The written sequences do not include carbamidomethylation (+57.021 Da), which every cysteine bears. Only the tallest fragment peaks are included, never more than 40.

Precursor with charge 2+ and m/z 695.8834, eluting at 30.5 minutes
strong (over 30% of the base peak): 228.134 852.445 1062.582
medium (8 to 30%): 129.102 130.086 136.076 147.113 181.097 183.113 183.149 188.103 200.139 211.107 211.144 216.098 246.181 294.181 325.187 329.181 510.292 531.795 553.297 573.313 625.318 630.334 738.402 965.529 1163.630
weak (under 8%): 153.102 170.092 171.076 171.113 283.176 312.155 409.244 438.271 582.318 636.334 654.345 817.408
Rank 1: INTPINLDTYVK - high
Mods: none
Elemental formula: C63H103N15O20
Monoisotopic mass: 1389.7504 Da
Precursor mass error: +1.3 ppm
Bond coverage: 10 of 11
Protein match: Prolow-density lipoprotein receptor-related protein 1-like beta-propeller domain-containing protein (Cthe_2422, A3DI45)
Residues: 58-69
Organism: Acetivibrio thermocellus
Precursor neutral mass: 1389.752 Da
Order not shown by the fragments: I1-N2
Assignments:
y1 147.11
y2 246.18
y3 409.24
y4 510.29
y5 625.32
y6 738.40
y7 852.45
y8 965.53
y9 1062.58
y9++ 531.80
y10 1163.63
y10++ 582.32
b2 228.13
b3 329.18
y1-H2O 129.10
y1-NH3 130.09
y10-H2O++ 573.31
y11-H2O++ 630.33
b2-NH3 211.11
b3-NH3 312.16
b6-NH3 636.33
a2 200.14
int PI-CO 183.15
int NT-CO 188.10
int PI 211.14
int NT 216.10
int PIN 325.19
int PINL 438.27
int PINLD 553.30
int PINLDT 654.35
Y immonium 136.08

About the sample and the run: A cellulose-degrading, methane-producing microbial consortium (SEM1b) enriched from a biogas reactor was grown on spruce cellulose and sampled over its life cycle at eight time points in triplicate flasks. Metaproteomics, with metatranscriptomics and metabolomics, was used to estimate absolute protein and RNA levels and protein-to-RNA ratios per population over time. Experimental condition: organism: SEM1b microbial consortium (Ruminiclostridium thermocellum, Coprothermobacter proteolyticus, Methanothermobacter thermautotrophicus and others); material: cells from culture; medium: spruce cellulose medium; time: 13 h. Digestion: trypsin. Fragmentation by HCD; spectra measured on Q Exactive.